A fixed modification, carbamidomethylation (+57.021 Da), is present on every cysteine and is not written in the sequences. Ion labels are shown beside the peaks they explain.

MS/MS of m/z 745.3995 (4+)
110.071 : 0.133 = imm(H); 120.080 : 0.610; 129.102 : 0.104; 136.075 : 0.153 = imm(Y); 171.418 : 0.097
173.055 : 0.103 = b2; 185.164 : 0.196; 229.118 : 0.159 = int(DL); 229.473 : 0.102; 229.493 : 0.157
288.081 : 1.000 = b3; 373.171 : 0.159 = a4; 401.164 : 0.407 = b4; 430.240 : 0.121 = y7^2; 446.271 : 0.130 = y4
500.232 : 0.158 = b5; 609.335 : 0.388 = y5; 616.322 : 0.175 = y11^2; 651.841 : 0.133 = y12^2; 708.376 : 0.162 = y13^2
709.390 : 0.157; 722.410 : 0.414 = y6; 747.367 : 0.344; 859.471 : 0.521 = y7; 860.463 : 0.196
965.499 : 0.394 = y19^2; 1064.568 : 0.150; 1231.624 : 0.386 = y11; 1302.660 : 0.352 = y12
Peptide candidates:
  DGDLVILSHVSAGAEVIADGSIHIYGTLR	0.90
Formula: C131H212N36O43
Theoretical neutral mass: 2977.5509 Da
Error: +6.0 ppm
Matched intensity: 72%
Bonds covered: 12 of 28
Protein: Probable septum site-determining protein MinC (minC, Q9KQN9)
Residues: 130-158
Organism: Vibrio cholerae

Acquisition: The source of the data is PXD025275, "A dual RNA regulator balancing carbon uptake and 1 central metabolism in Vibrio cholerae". The biological material was derived from Vibrio cholerae O1 biovar El Tor str. N16961. Anti-FLAG co-immunoprecipitation from mid-log LB cultures; SP3 cleanup, reduction, alkylation, trypsin digestion; nanoLC on Acclaim PepMap C18 (50 cm) coupled to Q Exactive Plus; Proteome Discoverer SequestHT search. Sample conditions: material: cell lysate immunoprecipitate; genotype: wild type with empty vector control; treatment: anti-FLAG pull-down; medium: LB; time: mid-log phase. Proteins were cut into peptides with trypsin. The spectra come from Q Exactive Plus, and fragmentation was by HCD.